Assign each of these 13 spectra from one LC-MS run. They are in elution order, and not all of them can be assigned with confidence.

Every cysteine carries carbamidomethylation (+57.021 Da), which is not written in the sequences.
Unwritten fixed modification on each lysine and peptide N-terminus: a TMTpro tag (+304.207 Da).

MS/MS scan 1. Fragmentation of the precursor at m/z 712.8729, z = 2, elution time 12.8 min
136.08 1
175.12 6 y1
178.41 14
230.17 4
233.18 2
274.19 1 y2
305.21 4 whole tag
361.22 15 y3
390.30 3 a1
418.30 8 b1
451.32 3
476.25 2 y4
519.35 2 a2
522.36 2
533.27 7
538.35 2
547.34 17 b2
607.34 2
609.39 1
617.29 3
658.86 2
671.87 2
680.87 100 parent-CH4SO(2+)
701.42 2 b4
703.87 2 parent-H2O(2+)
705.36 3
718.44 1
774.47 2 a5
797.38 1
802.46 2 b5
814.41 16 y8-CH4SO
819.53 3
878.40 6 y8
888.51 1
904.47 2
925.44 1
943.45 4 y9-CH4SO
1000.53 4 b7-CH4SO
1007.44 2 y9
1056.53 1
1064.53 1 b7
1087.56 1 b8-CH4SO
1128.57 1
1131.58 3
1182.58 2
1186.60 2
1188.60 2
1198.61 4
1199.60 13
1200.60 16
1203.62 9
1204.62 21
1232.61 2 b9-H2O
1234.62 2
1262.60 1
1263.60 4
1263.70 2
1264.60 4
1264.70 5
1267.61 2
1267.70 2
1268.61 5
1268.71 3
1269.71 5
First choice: LEPGTM[Oxidation]DSVR (confidence 0.99)
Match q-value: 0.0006

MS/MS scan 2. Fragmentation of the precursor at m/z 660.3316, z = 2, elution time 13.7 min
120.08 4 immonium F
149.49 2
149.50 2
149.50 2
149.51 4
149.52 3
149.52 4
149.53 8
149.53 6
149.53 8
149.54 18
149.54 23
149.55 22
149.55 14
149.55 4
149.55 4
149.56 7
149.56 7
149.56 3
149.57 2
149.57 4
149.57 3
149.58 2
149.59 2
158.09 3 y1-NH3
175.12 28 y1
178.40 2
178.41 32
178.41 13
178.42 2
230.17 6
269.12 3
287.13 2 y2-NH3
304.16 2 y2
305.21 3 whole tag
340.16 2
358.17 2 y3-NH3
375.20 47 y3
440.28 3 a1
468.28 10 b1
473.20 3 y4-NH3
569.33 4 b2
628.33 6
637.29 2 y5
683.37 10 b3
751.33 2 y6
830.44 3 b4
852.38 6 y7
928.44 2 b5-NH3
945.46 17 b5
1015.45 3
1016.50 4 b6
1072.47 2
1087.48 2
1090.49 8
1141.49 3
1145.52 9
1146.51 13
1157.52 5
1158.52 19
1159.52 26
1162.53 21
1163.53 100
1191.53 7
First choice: YTNFDAER (confidence 0.99)
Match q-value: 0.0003

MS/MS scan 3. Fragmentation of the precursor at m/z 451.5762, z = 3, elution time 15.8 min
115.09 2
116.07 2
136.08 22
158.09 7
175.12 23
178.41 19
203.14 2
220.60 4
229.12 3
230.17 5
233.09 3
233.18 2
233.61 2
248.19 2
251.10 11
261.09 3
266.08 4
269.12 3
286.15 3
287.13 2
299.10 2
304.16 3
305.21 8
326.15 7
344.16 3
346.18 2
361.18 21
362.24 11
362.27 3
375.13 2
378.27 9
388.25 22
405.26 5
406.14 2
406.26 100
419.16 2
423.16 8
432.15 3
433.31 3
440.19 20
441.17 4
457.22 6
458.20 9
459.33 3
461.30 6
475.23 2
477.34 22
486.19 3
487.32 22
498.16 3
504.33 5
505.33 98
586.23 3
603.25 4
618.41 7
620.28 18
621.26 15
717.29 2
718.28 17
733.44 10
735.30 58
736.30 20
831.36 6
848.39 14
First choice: none found

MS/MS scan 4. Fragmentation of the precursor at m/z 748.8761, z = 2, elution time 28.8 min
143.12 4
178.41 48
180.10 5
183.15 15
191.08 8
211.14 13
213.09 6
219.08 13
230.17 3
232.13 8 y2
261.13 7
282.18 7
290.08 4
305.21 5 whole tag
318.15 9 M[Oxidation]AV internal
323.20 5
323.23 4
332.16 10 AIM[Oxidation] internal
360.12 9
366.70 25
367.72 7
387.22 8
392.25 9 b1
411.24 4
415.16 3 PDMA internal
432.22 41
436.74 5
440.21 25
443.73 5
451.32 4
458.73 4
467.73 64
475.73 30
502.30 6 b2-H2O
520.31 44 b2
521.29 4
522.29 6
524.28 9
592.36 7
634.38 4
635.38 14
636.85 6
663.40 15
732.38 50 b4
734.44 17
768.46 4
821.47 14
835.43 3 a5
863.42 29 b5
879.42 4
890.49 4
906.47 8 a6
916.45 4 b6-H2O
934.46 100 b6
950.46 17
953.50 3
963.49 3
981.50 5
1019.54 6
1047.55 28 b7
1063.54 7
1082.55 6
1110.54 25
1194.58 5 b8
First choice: SQPDMAIM[Oxidation]AVN (confidence 0.99)
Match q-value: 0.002

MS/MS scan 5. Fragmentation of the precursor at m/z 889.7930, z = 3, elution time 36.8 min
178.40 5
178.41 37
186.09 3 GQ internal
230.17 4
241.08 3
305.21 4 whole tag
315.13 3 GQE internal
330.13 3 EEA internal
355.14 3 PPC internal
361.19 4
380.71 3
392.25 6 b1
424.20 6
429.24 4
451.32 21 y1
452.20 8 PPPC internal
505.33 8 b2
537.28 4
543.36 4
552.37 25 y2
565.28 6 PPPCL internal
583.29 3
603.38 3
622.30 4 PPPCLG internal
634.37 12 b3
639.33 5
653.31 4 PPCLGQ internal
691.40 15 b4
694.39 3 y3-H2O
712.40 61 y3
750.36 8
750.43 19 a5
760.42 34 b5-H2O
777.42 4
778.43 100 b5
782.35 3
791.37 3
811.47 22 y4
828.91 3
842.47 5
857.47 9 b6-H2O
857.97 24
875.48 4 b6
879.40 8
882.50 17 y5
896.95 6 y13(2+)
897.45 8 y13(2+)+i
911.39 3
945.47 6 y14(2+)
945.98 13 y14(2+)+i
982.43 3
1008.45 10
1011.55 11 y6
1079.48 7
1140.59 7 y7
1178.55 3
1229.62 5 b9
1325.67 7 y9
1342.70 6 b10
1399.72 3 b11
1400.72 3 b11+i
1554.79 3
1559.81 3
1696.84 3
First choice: SLEGSPPPCLGQEEAVCTK (confidence 0.99)
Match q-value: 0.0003

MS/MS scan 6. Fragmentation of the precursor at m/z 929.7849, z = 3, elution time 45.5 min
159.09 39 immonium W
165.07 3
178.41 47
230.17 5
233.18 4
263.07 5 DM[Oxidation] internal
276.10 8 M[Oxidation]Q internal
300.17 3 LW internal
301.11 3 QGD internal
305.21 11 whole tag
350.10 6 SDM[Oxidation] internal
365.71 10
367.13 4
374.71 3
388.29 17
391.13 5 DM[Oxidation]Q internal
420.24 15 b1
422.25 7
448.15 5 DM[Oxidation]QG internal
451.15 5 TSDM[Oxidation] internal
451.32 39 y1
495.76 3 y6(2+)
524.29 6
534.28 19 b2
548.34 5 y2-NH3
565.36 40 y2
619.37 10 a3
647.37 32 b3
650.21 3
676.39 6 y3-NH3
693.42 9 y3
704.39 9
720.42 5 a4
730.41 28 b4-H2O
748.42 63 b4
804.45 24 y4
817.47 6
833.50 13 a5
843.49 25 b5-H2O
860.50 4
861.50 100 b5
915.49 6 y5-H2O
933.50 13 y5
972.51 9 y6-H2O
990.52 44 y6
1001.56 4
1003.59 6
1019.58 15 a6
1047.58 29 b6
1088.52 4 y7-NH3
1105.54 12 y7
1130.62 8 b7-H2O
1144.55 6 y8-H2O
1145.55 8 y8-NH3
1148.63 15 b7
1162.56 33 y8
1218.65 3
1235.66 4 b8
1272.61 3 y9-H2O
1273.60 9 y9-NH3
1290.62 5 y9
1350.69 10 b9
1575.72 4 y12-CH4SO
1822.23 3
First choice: DNLTLWTSDM[Oxidation]QGDGEE[Dehydrated]QNK (confidence 0.80) / DNLTLWTSDM[Oxidation]QGDGE[Dehydrated]EQNK (confidence 0.05)

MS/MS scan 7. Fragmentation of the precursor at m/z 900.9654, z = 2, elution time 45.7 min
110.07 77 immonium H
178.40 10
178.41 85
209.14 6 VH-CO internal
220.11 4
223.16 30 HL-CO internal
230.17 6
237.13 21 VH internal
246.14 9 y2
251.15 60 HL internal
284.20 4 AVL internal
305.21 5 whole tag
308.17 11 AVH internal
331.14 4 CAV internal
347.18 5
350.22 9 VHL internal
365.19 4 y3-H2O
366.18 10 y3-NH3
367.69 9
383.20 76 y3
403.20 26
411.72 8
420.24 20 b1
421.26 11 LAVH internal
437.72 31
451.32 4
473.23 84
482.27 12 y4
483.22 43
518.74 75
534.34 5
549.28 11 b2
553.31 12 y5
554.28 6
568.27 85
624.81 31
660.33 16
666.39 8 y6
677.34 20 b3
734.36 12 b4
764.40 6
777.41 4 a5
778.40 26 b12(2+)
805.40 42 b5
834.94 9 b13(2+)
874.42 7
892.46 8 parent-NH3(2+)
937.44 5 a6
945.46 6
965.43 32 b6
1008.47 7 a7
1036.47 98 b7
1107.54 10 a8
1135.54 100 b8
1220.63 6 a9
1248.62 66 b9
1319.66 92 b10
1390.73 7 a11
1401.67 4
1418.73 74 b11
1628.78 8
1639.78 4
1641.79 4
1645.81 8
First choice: DEQGACAVLAVHLN (confidence 0.99)
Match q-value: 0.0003

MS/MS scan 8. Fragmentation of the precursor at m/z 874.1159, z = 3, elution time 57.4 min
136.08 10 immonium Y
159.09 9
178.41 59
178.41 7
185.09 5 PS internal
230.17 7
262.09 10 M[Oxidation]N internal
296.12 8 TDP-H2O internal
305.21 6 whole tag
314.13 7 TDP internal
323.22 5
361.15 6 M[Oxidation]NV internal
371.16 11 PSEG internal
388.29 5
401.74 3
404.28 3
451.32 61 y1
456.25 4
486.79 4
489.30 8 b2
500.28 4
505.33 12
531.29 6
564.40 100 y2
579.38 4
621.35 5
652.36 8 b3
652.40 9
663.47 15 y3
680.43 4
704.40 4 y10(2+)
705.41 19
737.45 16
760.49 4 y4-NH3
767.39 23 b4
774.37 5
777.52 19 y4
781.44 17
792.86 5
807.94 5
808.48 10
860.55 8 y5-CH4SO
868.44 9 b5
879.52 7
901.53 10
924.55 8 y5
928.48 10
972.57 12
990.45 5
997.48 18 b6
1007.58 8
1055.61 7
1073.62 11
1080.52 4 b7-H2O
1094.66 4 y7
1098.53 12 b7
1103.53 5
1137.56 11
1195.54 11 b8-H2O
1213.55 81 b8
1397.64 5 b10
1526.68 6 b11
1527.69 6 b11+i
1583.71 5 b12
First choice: PSYDTETDPSEGLM[Oxidation]NVLK (confidence 0.99)
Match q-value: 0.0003

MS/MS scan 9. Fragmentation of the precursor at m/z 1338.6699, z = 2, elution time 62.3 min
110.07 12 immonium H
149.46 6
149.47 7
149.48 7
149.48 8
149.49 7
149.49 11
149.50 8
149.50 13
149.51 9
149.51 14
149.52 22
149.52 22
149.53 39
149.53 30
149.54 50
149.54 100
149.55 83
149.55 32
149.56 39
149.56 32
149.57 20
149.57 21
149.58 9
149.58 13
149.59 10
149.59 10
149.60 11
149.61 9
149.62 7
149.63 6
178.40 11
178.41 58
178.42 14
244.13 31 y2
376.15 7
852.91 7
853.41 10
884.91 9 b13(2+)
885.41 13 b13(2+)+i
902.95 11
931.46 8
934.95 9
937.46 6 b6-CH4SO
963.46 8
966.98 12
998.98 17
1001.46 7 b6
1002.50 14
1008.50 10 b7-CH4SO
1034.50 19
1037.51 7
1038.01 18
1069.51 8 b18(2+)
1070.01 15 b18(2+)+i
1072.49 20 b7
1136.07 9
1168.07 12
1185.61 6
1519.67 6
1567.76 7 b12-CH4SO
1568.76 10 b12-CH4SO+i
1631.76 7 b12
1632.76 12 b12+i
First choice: M[Oxidation]GYAEEAPYDAIHVGAAAPVVPQ (confidence 0.60) / something else (confidence 0.40)

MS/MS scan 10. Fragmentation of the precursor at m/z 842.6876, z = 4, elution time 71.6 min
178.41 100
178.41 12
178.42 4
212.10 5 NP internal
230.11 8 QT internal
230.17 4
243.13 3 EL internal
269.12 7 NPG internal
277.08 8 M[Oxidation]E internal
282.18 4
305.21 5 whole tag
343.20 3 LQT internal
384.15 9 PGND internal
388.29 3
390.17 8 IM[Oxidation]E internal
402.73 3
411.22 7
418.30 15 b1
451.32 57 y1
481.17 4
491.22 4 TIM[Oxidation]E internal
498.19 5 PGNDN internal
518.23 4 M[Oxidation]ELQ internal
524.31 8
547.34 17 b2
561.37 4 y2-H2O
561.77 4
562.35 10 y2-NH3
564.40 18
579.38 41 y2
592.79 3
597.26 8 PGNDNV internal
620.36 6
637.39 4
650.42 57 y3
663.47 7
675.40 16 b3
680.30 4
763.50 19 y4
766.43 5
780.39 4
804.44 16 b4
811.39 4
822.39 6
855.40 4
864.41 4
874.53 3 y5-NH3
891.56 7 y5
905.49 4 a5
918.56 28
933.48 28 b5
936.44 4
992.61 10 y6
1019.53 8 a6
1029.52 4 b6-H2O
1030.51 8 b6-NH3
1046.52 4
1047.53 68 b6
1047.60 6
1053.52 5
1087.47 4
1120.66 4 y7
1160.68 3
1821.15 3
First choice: LEQEENPGNDNVTIM[Oxidation]ELQTQLAQK via the M+1 peak (confidence 0.75) / LEQEENPGNDN[Deamidated]VTIM[Oxidation]ELQTQLAQK (confidence 0.10) / LEQEENPGN[Deamidated]DNVTIM[Oxidation]ELQTQLAQK (confidence 0.10)

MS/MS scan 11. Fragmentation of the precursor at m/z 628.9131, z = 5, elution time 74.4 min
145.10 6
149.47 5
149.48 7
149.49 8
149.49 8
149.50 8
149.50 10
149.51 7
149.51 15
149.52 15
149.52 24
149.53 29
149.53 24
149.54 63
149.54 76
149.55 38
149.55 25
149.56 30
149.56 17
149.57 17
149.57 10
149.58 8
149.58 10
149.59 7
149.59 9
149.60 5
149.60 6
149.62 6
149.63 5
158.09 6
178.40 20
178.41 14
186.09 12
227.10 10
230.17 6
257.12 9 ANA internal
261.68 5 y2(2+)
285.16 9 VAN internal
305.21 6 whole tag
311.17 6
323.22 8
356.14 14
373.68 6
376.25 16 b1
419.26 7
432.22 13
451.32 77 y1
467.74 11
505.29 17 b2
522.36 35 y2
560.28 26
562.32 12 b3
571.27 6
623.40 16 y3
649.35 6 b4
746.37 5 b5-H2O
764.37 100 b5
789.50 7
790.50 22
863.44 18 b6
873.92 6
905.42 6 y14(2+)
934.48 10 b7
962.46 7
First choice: AEGSDVANAVLDGADCIM[Oxidation]LSGETAK + a sodium ion in place of a proton (+21.982 Da) (site open) (confidence 0.40) / something else (confidence 0.60)

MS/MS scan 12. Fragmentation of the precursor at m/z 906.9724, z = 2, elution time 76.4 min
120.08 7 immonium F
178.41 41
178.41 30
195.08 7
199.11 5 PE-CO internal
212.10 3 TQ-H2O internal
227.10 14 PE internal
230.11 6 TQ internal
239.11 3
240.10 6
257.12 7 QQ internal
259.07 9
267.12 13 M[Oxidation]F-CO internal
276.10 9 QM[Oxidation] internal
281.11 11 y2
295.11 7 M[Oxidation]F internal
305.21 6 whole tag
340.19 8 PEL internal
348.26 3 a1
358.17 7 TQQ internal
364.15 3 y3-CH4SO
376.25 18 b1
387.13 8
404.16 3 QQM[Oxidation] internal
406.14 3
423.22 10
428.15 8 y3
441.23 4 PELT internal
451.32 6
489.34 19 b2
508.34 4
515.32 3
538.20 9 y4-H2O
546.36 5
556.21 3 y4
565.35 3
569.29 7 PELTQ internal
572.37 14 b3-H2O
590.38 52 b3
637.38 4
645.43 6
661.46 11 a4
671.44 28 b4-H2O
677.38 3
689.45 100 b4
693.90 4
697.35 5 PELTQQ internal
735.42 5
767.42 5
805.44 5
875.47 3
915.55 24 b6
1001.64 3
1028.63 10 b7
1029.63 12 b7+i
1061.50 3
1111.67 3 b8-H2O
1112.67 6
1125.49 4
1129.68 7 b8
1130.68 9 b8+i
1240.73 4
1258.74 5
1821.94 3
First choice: ALTVPELTQQM[Oxidation]FD (confidence 0.99)
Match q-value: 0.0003

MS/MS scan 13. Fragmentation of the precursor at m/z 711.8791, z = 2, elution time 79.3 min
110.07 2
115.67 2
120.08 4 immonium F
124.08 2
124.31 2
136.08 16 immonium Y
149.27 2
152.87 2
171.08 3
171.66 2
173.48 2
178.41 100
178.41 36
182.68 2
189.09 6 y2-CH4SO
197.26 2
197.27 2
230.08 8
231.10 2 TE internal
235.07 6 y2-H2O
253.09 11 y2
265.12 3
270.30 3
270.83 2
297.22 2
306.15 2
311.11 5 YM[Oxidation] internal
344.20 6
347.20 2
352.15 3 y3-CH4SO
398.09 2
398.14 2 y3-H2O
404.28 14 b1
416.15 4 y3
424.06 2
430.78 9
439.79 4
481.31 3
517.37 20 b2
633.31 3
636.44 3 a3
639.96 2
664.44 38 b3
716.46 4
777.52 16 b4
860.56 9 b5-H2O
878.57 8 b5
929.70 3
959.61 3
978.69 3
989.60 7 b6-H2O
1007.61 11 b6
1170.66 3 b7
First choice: VIFITEYM[Oxidation]S (confidence 0.99)
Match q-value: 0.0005

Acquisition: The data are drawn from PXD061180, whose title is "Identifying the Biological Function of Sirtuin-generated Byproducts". Sample species: Homo sapiens. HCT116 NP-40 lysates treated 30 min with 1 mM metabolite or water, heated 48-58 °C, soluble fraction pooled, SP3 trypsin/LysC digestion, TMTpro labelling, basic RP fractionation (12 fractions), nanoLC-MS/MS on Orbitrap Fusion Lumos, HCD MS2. Experimental condition: strain: HCT116; material: cell lysate; extract: soluble fraction after 48-58 °C heat gradient; multiplexed treatments: water control, O-acetyl-ADP-ribose, ADP-ribose, nicotinamide, NAD, AMP (1 mM each). Digestion of the proteins employed trypsin. Fragment spectra were generated by HCD and measured on Orbitrap Fusion Lumos.